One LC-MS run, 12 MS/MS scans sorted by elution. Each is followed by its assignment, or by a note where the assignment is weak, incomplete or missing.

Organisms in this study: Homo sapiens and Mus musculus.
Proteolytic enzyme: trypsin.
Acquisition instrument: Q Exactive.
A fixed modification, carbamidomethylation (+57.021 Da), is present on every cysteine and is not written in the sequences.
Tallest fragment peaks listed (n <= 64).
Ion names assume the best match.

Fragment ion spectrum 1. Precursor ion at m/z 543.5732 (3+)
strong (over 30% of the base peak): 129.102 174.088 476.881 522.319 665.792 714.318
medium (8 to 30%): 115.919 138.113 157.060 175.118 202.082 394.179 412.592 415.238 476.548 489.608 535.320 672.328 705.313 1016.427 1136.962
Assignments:
m/z 175.12: y1
m/z 672.33: y5
m/z 394.18: y6++
m/z 1016.43: y8
m/z 665.79: y11++
m/z 714.32: y12++
m/z 476.55: y12+++
m/z 202.08: b2
m/z 705.31: y12-H2O++
m/z 174.09: a2
m/z 476.88: y12+++ isotope
Candidates:
1) NSPGEKNDDHSSWR (0.90)
Mass error: +0.2 ppm | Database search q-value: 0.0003 | Species: Homo sapiens | Observed mass: 1627.698 Da

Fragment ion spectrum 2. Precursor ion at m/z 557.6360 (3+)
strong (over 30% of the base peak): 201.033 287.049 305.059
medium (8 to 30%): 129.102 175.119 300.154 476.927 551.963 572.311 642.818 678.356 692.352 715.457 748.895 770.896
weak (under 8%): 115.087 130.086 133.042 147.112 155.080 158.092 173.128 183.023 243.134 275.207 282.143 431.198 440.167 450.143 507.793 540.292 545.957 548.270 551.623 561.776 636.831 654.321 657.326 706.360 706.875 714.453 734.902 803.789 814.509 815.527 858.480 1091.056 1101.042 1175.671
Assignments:
m/z 175.12: y1
m/z 858.48: y7
m/z 507.79: y8++
m/z 572.31: y9++
m/z 636.83: y10++
m/z 476.93: y11+++
m/z 243.13: b2
m/z 657.33: b5
m/z 642.82: b10++
m/z 692.35: b11++
m/z 748.90: b12++
m/z 158.09: y1-NH3
m/z 770.90: y12-NH3++
m/z 551.96: precursor-NH3+++
Candidates:
1) LEREERNQTQVLR (0.99)
Mass error: +0.1 ppm | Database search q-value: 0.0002 | Observed mass: 1669.886 Da

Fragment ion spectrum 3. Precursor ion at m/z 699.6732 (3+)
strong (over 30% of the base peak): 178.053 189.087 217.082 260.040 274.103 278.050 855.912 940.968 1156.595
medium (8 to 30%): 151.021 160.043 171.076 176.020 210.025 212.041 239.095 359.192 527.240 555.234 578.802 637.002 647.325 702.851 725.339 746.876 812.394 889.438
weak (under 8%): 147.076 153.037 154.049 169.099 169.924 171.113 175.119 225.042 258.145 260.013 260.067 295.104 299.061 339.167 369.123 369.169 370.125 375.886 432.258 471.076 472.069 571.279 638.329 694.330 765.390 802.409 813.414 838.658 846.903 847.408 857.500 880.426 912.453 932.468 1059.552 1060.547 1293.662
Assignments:
m/z 175.12: y1
m/z 432.26: y3
m/z 802.41: y7
m/z 889.44: y8
m/z 1059.55: y10
m/z 1156.60: y11
m/z 578.80: y11++
m/z 1293.66: y12
m/z 647.33: y12++
m/z 746.88: y14++
m/z 812.39: y15++
m/z 855.91: y16++
m/z 912.45: y17++
m/z 940.97: y18++
m/z 217.08: b2
m/z 274.10: b3
m/z 638.33: y12-H2O++
m/z 702.85: y13-NH3++
m/z 846.90: y16-H2O++
m/z 847.41: y16-NH3++
m/z 189.09: a2
m/z 171.11: int. GL
m/z 258.15: int. EK
m/z 1060.55: y10 isotope
Candidates:
1) SEGLSMAQHPGLSSGPEKER (0.99)
Mass error: +1.0 ppm | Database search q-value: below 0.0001 | Species: Homo sapiens | Observed mass: 2095.998 Da

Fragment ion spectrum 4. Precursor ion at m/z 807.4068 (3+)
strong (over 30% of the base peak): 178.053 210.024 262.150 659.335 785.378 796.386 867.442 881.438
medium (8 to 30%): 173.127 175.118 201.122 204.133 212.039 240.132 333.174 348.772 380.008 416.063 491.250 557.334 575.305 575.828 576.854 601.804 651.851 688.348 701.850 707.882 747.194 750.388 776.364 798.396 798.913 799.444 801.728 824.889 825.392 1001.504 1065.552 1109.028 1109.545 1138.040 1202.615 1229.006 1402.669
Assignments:
m/z 204.13: y2
m/z 333.17: y3
m/z 491.25: y5
m/z 659.34: y7
m/z 688.35: b12++
m/z 796.39: b14++
m/z 824.89: b15++
m/z 881.44: b16++
m/z 1109.03: b21++
m/z 801.73: precursor-NH3+++
m/z 240.13: int. PAA
m/z 825.39: b15++ isotope
Candidates:
1) RAQRPTATYCAVTDGIPAASEGK (0.90)
Mass error: +3.0 ppm | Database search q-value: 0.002 | Species: Homo sapiens | Observed mass: 2419.199 Da

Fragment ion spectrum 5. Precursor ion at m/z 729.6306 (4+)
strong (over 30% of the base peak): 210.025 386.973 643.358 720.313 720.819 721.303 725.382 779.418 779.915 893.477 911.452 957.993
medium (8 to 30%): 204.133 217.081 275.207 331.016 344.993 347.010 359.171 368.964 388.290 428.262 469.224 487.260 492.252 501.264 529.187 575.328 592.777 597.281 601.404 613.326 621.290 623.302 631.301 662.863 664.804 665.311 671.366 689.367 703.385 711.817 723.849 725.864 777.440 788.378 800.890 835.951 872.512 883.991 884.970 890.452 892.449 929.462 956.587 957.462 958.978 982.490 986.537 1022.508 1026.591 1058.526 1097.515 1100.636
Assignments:
m/z 275.21: y2
m/z 388.29: y3
m/z 601.40: y5
m/z 956.59: y8
m/z 671.37: y11++
m/z 779.42: y13++
m/z 835.95: y14++
m/z 893.48: y15++
m/z 957.99: y16++
m/z 1022.51: y17++
m/z 501.26: b9++
m/z 623.30: b11++
m/z 662.86: y11-NH3++
m/z 884.97: y15-NH3++
m/z 725.38: precursor-NH3++++
m/z 779.92: y13++ isotope
Candidates:
1) LKKDSTQAEEDLSEQEQNQLNVLKK (0.90)
Mass error: +1.7 ppm | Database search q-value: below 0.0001 | Species: Homo sapiens | Observed mass: 2914.493 Da
Likely also present: ESGSDAWKQYMR/2 at m/z 729.33, with b2 217.08, y3 469.22, y4 597.28, y6 911.45, y7 982.49, y8 1097.52

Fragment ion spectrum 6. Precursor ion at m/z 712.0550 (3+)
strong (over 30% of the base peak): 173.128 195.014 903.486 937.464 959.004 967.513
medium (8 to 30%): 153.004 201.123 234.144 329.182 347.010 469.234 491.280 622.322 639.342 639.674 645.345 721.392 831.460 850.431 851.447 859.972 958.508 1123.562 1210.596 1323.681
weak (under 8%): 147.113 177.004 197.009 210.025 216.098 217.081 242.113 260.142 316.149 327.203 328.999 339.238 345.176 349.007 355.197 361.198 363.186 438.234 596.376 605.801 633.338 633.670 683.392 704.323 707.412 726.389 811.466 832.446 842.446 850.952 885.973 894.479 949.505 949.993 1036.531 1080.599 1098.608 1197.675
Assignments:
m/z 147.11: y1
m/z 234.14: y2
m/z 363.19: y3
m/z 491.28: y4
m/z 622.32: y5
m/z 721.39: y6
m/z 361.20: y6++
m/z 850.43: y7
m/z 937.46: y8
m/z 469.23: y8++
m/z 1036.53: y9
m/z 1123.56: y10
m/z 1210.60: y11
m/z 605.80: y11++
m/z 1323.68: y12
m/z 726.39: y13++
m/z 831.46: y15++
m/z 859.97: y16++
m/z 903.49: y17++
m/z 967.51: y18++
m/z 645.35: y18+++
m/z 201.12: b2
m/z 329.18: b3
m/z 811.47: b8
m/z 1098.61: b11
m/z 1197.68: b12
m/z 345.18: y3-H2O
m/z 894.48: y17-H2O++
m/z 958.51: y18-H2O++
m/z 959.00: y18-NH3++
m/z 1080.60: b11-H2O
m/z 173.13: a2
m/z 216.10: int. QS
m/z 217.08: int. SE
m/z 242.11: int. SGP
m/z 260.14: int. MK
m/z 316.15: int. VSE
m/z 339.24: int. PLK
m/z 355.20: int. SGPL
Candidates:
1) SIQSGPLKISSVSEVMKESK (0.99)
Mass error: +3.8 ppm | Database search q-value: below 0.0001 | Species: Homo sapiens | Observed mass: 2133.143 Da

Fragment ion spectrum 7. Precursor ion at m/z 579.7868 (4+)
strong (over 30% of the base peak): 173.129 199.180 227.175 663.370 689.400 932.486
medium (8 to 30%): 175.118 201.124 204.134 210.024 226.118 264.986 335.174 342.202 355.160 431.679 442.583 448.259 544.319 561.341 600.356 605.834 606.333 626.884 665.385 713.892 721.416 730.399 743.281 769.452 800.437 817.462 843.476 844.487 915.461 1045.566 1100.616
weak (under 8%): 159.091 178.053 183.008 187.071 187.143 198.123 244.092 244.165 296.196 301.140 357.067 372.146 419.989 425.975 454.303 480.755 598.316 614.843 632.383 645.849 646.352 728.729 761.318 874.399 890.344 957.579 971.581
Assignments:
m/z 175.12: y1
m/z 544.32: y4
m/z 730.40: y5
m/z 843.48: y6
m/z 971.58: y7
m/z 1100.62: y8
m/z 614.84: y9++
m/z 663.37: y10++
m/z 442.58: y10+++
m/z 713.89: y11++
m/z 743.28: b6
m/z 372.15: b6++
m/z 890.34: b7
m/z 605.83: y9-H2O++
m/z 606.33: y9-NH3++
m/z 355.16: int. PQE
m/z 159.09: imm. W
Candidates:
1) KHCDDSFTPQEKLWQQLR (0.99)
Mass error: +2.8 ppm | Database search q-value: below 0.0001 | Species: Homo sapiens | Observed mass: 2315.118 Da
Likely also present: LLDQGALLMGK/2 at m/z 579.83, with y2 204.13, b2 227.18, y3 335.17, b3 342.20, y4 448.26, y5 561.34, b6 598.32, y6 632.38, y7 689.40, y8 817.46, y9 932.49, y10 1045.57

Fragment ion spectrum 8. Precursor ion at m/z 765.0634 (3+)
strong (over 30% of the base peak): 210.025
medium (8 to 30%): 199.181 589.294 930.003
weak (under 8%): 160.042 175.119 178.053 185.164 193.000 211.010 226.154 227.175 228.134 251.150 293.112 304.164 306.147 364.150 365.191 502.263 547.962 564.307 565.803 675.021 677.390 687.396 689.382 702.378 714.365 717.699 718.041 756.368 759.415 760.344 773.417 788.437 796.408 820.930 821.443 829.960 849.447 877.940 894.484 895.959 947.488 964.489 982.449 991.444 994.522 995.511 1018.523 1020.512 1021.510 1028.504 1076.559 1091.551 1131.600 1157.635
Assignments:
m/z 175.12: y1
m/z 304.16: y2
m/z 689.38: y6
m/z 687.40: y12++
m/z 773.42: y14++
m/z 829.96: y15++
m/z 894.48: y16++
m/z 930.00: y17++
m/z 994.52: y18++
m/z 306.15: b3
m/z 991.44: b10
m/z 895.96: b17++
m/z 995.51: b19++
m/z 821.44: y15-NH3++
m/z 364.15: int. AYE
Candidates:
1) AAYEAELGDARKTLDSVAKER (0.99)
Mass error: -1.1 ppm | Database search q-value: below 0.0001 | Observed mass: 2292.168 Da

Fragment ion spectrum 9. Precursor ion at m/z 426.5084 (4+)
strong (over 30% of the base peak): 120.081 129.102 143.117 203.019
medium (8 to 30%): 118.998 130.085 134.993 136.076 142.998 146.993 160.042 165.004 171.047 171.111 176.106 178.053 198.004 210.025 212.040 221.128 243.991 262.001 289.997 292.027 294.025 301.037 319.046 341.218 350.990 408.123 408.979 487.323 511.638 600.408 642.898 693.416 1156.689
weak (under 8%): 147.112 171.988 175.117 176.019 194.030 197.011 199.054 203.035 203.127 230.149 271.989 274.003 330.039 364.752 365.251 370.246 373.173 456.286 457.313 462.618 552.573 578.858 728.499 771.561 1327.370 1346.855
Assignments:
m/z 147.11: y1
m/z 487.32: y4
m/z 600.41: y5
m/z 728.50: y6
m/z 364.75: y6++
m/z 1156.69: y10
m/z 578.86: y10++
m/z 642.90: y11++
m/z 693.42: y12++
m/z 462.62: y12+++
m/z 511.64: y13+++
m/z 171.11: b2
m/z 129.10: y1-H2O
m/z 130.09: y1-NH3
m/z 370.25: y3-H2O
m/z 143.12: a2
m/z 341.22: int. LVQ
m/z 373.17: int. KED
m/z 120.08: imm. F
Candidates:
1) GIFTKEDALKLVQLK (0.99)
Mass error: +0.9 ppm | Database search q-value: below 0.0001 | Species: Homo sapiens | Observed mass: 1702.004 Da

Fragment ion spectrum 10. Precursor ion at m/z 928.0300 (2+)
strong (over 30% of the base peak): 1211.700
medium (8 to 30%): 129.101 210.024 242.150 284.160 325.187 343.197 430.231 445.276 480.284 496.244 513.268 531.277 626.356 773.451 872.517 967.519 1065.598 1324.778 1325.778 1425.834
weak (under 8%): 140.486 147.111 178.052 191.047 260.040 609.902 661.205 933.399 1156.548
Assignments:
m/z 147.11: y1
m/z 445.28: y4
m/z 773.45: y7
m/z 872.52: y8
m/z 1211.70: y11
m/z 1324.78: y12
m/z 1425.83: y13
m/z 430.23: b4
m/z 531.28: b5
m/z 129.10: y1-H2O
m/z 284.16: b3-H2O
m/z 513.27: b5-H2O
m/z 626.36: b6-H2O
m/z 242.15: int. LQ
m/z 325.19: int. TLQ-H2O
m/z 343.20: int. TLQ
m/z 1325.78: y12 isotope
Candidates:
1) STLQTLPEIVAKEAQVK (0.90)
Mass error: -0.4 ppm | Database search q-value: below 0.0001 | Observed mass: 1854.045 Da

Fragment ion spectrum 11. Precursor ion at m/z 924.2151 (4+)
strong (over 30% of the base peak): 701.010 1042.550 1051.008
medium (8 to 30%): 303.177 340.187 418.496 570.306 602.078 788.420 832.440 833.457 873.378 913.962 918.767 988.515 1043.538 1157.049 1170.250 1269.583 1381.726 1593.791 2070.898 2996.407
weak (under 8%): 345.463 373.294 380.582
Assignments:
m/z 303.18: y3
m/z 873.38: y7
m/z 1269.58: y11
m/z 1051.01: y18++
m/z 701.01: y18+++
m/z 1157.05: y20++
m/z 1042.55: b10
m/z 570.31: b11++
m/z 1381.73: b13
m/z 340.19: int. PIE
Candidates:
1) VSTDLLREGAPIEPDPPVSHWKPEAVYYEDGAR (0.60)
Observed mass: 3692.831 Da

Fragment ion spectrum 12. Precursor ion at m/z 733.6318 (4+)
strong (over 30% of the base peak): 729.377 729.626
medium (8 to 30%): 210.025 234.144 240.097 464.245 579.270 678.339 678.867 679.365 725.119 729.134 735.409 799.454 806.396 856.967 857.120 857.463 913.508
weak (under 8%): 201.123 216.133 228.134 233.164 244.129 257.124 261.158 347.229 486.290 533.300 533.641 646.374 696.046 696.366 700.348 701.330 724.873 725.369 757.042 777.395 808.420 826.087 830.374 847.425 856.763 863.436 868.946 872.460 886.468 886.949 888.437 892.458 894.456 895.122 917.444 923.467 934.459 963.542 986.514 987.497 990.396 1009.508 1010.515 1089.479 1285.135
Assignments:
m/z 234.14: y2
m/z 347.23: y3
m/z 646.37: y6
m/z 678.87: y12++
m/z 735.41: y13++
m/z 799.45: y14++
m/z 856.97: y15++
m/z 913.51: y16++
m/z 826.09: y21+++
m/z 892.46: y23+++
m/z 257.12: b2
m/z 216.13: y2-H2O
m/z 240.10: b2-NH3
m/z 990.40: b8-NH3
m/z 729.38: precursor-NH3++++
m/z 201.12: int. LS
m/z 244.13: int. DK
m/z 679.37: y12++ isotope
m/z 729.63: precursor-NH3++++ isotope
m/z 857.46: y15++ isotope
Candidates:
1) QQAKFDECVLDKLGWVRPDLGELSK (0.90)
Mass error: +0.7 ppm | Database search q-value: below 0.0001 | Species: Homo sapiens | Observed mass: 2930.498 Da